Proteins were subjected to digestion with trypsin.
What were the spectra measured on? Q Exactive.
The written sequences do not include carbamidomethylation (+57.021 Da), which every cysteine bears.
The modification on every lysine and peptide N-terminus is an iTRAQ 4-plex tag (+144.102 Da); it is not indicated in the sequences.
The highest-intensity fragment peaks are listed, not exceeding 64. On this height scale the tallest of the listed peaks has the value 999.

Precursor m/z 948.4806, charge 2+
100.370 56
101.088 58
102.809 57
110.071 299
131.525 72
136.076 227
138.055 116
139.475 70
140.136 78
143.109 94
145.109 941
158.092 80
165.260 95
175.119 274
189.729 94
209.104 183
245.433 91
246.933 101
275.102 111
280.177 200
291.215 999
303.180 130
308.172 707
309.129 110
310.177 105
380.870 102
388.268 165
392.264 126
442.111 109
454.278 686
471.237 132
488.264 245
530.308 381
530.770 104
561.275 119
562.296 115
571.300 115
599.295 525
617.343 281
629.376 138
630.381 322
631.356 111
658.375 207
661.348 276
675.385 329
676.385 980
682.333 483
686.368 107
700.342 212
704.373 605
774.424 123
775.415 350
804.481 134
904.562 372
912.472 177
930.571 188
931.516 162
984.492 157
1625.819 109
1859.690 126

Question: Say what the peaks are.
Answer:
y1	291.215
y2	454.278
y3	617.343
y4	704.373
y5	775.415
y6	912.472
b1	308.172
b2	471.237
b3	599.295
b4	700.342
b7	984.492
b8(2+)	561.275
y4-H2O	686.368
b4-H2O	682.333
a1	280.177
a3	571.300
internal HA	209.104
internal GNH	309.129
Imm-H	110.071
Imm-Y	136.076
tag ion	145.109

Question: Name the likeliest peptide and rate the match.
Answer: YYQTIGNHASYYK, 99%

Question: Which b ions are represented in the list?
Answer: b1, b2, b3, b4, b7 and b8.

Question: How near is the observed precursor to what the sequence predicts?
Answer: A theoretical m/z of 948.4801 puts the error at +0.5 ppm.

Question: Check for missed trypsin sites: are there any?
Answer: No missed cleavages.

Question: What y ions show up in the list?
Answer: y1, y2, y3, y4, y5 and y6.